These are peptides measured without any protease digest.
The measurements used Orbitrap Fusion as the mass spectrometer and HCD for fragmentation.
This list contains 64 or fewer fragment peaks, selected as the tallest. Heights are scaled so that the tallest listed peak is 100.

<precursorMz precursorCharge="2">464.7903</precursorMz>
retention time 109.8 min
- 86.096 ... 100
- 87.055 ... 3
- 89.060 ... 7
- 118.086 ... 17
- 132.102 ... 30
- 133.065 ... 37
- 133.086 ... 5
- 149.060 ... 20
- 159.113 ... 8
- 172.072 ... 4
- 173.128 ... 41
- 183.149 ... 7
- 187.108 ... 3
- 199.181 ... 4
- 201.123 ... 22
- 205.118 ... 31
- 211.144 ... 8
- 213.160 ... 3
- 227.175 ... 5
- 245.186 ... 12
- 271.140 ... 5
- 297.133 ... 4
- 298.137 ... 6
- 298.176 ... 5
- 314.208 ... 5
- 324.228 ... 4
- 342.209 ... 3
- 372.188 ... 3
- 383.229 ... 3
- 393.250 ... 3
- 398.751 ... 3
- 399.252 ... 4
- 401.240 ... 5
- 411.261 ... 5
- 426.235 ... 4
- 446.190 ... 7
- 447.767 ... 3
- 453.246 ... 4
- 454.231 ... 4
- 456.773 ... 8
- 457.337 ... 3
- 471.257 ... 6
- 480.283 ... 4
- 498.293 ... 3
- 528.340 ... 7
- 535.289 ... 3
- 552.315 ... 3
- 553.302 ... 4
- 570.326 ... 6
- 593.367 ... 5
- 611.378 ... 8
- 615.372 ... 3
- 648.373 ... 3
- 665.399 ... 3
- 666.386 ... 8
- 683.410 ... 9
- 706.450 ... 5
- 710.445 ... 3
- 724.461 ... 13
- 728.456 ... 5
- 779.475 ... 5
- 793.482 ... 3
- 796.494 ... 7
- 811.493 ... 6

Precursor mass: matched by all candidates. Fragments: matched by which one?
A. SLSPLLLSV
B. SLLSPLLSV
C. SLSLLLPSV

(B)
In terms of matched b and y ions, the counts are 8 for A, 12 for B and 8 for C.

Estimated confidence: 0.99
Fragment assignments: imm. L/I 86.096, y1 118.086, a2 173.128, PL-CO internal 183.149, y2-H2O 187.108, LL-CO internal 199.181, b2 201.123, y2 205.118, PL internal 211.144, LL internal 227.175, LSP internal 298.176, b3 314.208, PLL internal 324.228, b4-H2O 383.229, b4 401.240, LLSP internal 411.261, b5-H2O 480.283, b5 498.293, y5 528.340, b6-H2O 593.367, b6 611.378, y6 615.372, b7-H2O 706.450, y7-H2O 710.445, b7 724.461, y7 728.456, b8-H2O 793.482, b8 811.493